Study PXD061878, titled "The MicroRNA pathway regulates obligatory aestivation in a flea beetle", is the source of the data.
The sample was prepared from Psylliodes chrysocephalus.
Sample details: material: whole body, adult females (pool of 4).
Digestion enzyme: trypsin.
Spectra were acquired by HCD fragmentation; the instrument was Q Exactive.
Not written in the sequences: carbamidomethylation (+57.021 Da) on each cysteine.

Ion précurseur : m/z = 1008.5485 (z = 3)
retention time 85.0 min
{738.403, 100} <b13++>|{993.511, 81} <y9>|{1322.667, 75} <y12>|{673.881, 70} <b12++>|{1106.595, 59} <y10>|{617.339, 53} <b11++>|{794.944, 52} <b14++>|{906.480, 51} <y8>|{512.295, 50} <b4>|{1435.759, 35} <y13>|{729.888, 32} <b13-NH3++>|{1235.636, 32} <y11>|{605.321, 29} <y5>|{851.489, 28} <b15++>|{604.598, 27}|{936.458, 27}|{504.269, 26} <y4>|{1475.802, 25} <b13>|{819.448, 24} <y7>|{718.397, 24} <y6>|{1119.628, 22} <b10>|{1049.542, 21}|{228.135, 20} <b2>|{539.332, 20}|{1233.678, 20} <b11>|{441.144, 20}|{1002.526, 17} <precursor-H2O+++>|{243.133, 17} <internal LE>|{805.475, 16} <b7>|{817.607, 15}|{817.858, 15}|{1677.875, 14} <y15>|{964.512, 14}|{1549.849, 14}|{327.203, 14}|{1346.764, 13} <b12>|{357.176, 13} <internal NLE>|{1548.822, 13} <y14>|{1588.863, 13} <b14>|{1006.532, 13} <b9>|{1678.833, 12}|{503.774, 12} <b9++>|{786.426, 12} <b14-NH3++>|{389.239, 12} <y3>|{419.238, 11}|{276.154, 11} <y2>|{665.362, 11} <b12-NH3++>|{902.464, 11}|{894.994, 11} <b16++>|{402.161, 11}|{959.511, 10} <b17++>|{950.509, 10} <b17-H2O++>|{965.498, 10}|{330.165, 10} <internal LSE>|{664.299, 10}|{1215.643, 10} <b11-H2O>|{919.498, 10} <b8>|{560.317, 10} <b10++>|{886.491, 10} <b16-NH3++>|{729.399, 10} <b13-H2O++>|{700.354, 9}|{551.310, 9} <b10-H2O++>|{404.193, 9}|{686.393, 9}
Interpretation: NLQRPPVNSLNLEILSEISSTLTDLEK (prob. 0.99)
PTMs: none
Formula: C131H223N35O46
Error: +1.7 ppm
Share of listed intensity explained: 81%
Bonds covered: 21 of 26
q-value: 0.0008
From protein: Enoyl-CoA delta isomerase 1, mitochondrial (PSYICH_LOCUS3937, A0A9P0CJ71)
Position in protein: 40-66
Organism: Psylliodes chrysocephalus
Observed mass: 3022.624 Da
Residues whose order the peaks leave open: N1-L2, Q3-R4, P5-V7, E26-K27